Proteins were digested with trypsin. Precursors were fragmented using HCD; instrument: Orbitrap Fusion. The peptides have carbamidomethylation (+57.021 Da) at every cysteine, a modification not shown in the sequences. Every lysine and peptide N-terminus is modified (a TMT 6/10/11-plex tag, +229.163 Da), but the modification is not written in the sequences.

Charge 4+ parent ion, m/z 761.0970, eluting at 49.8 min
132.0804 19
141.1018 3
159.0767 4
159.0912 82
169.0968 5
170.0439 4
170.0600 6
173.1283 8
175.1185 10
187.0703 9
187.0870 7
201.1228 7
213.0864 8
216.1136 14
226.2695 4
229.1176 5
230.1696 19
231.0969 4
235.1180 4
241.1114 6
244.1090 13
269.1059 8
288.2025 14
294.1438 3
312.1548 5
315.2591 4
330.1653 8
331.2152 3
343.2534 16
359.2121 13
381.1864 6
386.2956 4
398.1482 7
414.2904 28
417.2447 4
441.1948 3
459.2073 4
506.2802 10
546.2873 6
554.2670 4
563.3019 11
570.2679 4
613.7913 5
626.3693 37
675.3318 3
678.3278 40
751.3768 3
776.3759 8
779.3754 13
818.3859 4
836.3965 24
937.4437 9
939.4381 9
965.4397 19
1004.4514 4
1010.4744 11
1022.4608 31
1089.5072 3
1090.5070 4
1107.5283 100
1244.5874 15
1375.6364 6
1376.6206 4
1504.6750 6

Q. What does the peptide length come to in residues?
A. 24 residues long.

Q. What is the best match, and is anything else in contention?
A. EFGDTGEGWETVEMHPAYTEEELR
P(correct): 99%

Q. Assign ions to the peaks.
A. 175.12 y1, 288.20 y2, 417.24 y3, 546.29 y4, 675.33 y5, 776.38 y6, 939.44 y7, 1010.47 y8, 1107.53 y9, 554.27 y9 2+, 1244.59 y10, 1375.64 y11, 1504.68 y12, 359.21 b1, 506.28 b2, 563.30 b3, 678.33 b4, 779.38 b5, 836.40 b6, 965.44 b7, 1022.46 b8, 1090.51 y9-NH3, 613.79 y10-H2O 2+, 818.39 b6-H2O, 1004.45 b8-H2O, 331.22 a1, 751.38 a5, 937.44 a7, 141.10 internal-PA-CO, 159.08 internal-TG, 169.10 internal-PA, 173.13 internal-TV-CO, 187.07 internal-GE, 201.12 internal-TV, 213.09 internal-ET-H2O, 216.11 internal-GW-CO, 229.12 internal-VE, 231.10 internal-ET, 235.12 internal-HP, 241.11 internal-MH-CO, 244.11 internal-GW, 269.11 internal-MH, 312.15 internal-ETV-H2O, 330.17 internal-ETV, 398.15 internal-EMH, 459.21 internal-ETVE, 159.09 immonium W, 230.17 cleaved tag